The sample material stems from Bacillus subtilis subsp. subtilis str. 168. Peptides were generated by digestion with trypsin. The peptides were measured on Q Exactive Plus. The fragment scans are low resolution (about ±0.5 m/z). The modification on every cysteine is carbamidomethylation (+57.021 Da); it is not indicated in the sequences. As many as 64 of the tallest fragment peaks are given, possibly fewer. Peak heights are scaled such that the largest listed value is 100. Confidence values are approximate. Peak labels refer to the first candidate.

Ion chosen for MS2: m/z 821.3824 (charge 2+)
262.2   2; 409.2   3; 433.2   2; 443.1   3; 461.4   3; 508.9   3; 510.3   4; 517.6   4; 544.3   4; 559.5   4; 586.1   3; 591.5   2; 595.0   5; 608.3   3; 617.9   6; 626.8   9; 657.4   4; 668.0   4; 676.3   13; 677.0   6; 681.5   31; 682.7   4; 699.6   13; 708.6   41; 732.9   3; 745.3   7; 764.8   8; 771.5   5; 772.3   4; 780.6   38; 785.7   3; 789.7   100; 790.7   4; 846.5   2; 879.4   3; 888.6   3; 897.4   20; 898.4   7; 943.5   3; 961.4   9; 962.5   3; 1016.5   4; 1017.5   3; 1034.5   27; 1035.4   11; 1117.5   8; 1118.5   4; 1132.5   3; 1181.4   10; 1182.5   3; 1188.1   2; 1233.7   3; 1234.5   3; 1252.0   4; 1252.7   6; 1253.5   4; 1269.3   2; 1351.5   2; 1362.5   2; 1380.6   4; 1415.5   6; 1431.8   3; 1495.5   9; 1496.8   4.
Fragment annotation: 262.2 y2+ | 409.2 y3+ | 510.3 y4+ | 681.5 y6+ | 897.4 y8+ | 1034.5 y9+ | 1181.4 y10+ | 626.8 y11++ | 1415.5 y12+ | 708.6 y12++ | 764.8 y13++ | 461.4 b4+ | 608.3 b5+ | 745.3 b6+ | 961.4 b8+ | 1132.5 b10+ | 1380.6 b12+ | 1495.5 b13+ | 879.4 y8-H2O+ | 1234.5 y11-H2O+ | 943.5 b8-H2O+ | 1362.5 b12-H2O+ | 433.2 a4+ | 682.7 y6+ iso1 | 898.4 y8+ iso1 | 962.5 b8+ iso1 | 1035.4 y9+ iso1 | 1182.5 y10+ iso1
Best hit: ILYAM(ox)HTDGNTFDK (prob. 99%)
PTMs: oxidation on M5; Calculated monoisotopic mass: 1640.7505 Da; Share of listed intensity explained: 45%; Taxon: Bacillus subtilis